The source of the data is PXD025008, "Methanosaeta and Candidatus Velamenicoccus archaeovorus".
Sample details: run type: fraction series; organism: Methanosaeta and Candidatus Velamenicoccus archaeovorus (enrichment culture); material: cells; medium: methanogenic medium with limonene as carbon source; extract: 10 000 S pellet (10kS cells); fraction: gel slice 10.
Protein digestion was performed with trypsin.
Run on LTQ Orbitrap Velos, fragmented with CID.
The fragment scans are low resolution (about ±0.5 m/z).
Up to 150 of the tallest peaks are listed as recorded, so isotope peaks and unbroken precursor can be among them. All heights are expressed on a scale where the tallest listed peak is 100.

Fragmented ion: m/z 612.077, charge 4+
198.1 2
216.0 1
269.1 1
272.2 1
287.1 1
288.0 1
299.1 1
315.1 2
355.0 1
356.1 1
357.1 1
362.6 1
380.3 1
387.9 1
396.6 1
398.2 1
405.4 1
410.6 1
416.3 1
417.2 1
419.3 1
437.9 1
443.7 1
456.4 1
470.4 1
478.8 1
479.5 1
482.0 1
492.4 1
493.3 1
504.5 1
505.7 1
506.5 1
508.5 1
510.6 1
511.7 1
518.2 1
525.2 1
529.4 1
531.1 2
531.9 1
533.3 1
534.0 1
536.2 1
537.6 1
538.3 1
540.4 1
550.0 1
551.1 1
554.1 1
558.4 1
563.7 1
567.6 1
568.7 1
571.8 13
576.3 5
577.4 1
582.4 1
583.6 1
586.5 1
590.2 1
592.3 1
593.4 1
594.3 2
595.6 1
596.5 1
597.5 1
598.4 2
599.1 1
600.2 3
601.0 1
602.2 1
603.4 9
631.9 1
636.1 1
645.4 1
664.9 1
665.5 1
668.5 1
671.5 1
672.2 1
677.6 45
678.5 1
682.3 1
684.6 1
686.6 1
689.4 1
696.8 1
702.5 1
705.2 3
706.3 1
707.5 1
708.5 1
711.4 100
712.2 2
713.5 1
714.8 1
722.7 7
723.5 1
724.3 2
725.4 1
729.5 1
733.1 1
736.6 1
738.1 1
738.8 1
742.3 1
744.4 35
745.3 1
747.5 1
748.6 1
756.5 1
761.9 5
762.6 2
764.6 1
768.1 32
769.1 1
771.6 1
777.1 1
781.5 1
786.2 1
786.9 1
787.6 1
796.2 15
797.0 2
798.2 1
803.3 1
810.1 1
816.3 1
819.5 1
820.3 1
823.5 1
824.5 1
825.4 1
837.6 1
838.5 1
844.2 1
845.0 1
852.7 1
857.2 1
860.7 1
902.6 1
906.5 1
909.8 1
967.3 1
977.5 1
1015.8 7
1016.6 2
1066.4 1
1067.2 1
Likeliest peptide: GSAVTPDNLFDEGLIKDKEGLVK
Confidence in the match: firm, 99%
Mods: none
Molecular formula: C108H177N27O37
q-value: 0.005
Measured neutral mass: 2444.279 Da
Fragment annotation: 531.1 -> y14³⁺, 571.8 -> y10²⁺, 677.6 -> y18³⁺ or b19³⁺, 711.4 -> y19³⁺, 722.7 -> y13²⁺, 724.3 -> b8-H2O, 725.4 -> b8-H2O isotope, 744.4 -> y20³⁺, 768.1 -> y21³⁺, 796.2 -> y14²⁺